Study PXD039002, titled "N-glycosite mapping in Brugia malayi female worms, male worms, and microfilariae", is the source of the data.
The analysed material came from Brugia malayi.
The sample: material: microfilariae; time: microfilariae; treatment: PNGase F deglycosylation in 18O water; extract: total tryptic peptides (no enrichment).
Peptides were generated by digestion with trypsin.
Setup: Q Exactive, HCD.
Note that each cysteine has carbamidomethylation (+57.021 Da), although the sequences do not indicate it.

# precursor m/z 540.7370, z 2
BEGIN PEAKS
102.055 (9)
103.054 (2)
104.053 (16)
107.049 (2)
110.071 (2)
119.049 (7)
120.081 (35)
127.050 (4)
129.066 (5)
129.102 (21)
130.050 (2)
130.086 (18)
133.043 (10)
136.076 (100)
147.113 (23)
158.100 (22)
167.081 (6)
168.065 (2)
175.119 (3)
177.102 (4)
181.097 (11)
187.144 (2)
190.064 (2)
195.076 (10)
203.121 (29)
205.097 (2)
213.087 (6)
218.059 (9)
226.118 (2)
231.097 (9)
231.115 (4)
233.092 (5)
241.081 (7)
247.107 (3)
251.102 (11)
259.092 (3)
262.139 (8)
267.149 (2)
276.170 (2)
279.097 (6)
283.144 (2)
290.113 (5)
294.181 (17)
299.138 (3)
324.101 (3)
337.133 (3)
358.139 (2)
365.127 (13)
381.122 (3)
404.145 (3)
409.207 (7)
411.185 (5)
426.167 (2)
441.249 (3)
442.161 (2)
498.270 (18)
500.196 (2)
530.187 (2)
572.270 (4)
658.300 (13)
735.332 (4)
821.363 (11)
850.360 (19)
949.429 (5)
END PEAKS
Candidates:
#1 MVDYYFDK, probability 0.99
Mods: none
Calculated mass: 1079.4634 Da
Error: -3.6 ppm
Intensity explained: 54%
Cleavages seen: 7 of 7
From protein: Glutamate dehydrogenase (bma-gdh-1.2, A0A0K0JY49)
Taxon: Brugia malayi
Neutral mass: 1079.459 Da
Residues the ladder does not order: none
Fragment matches: 104.053 is Imm-M; 120.081 is Imm-F; 129.102 is y1-H2O; 130.086 is y1-NH3; 136.076 is Imm-Y; 147.113 is y1; 203.121 is a2; 231.115 is b2; 251.102 is internal DY-CO; 262.139 is y2; 279.097 is internal DY; 409.207 is y3; 426.167 is internal YFD; 442.161 is internal DYY; 572.270 is y4; 735.332 is y5; 850.360 is y6; 949.429 is y7